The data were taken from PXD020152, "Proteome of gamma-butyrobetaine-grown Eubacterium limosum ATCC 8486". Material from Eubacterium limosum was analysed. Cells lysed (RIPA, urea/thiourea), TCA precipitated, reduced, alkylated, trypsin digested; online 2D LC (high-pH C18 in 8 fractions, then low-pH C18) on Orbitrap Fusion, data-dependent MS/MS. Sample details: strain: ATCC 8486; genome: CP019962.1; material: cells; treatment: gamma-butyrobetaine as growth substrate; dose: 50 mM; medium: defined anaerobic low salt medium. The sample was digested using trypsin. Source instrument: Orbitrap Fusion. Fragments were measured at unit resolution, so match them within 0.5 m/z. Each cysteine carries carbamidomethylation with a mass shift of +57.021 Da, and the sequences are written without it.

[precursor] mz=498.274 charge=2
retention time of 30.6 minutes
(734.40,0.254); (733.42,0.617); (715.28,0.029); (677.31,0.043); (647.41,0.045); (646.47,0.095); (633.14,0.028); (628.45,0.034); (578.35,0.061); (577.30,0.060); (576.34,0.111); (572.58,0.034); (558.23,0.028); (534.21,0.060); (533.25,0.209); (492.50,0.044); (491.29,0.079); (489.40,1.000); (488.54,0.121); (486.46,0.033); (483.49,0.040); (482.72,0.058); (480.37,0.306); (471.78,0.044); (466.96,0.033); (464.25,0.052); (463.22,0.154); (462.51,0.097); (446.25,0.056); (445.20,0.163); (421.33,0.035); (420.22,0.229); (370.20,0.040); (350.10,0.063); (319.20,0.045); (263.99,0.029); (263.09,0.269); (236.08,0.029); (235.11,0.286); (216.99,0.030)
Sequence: DFSLLTTAK (confident)
Monoisotopic mass: 994.5335 Da
Matched intensity: 76%
Bond coverage: 5 of 8
Precursor neutral mass: 994.533 Da
Residues whose order the peaks leave open: D1-F2, T7-K9
Fragment ions:
(734.40,0.254) <y7 13C>; (733.42,0.617) <y7>; (715.28,0.029) <none>; (677.31,0.043) <b6>; (647.41,0.045) <y6 13C>; (646.47,0.095) <y6>; (633.14,0.028) <none>; (628.45,0.034) <y6-H2O>; (578.35,0.061) <none>; (577.30,0.060) <none>; (576.34,0.111) <b5>; (572.58,0.034) <none>; (558.23,0.028) <b5-H2O>; (534.21,0.060) <y5 13C>; (533.25,0.209) <y5>; (492.50,0.044) <none>; (491.29,0.079) <none>; (489.40,1.000) <p-H2O^2>; (488.54,0.121) <none>; (486.46,0.033) <none>; (483.49,0.040) <none>; (482.72,0.058) <none>; (480.37,0.306) <none>; (471.78,0.044) <none>; (466.96,0.033) <none>; (464.25,0.052) <b4 13C>; (463.22,0.154) <b4>; (462.51,0.097) <none>; (446.25,0.056) <b4-H2O 13C>; (445.20,0.163) <b4-H2O>; (421.33,0.035) <y4 13C>; (420.22,0.229) <y4>; (370.20,0.040) <none>; (350.10,0.063) <b3>; (319.20,0.045) <y3>; (263.99,0.029) <none>; (263.09,0.269) <b2>; (236.08,0.029) <none>; (235.11,0.286) <a2>; (216.99,0.030) <none>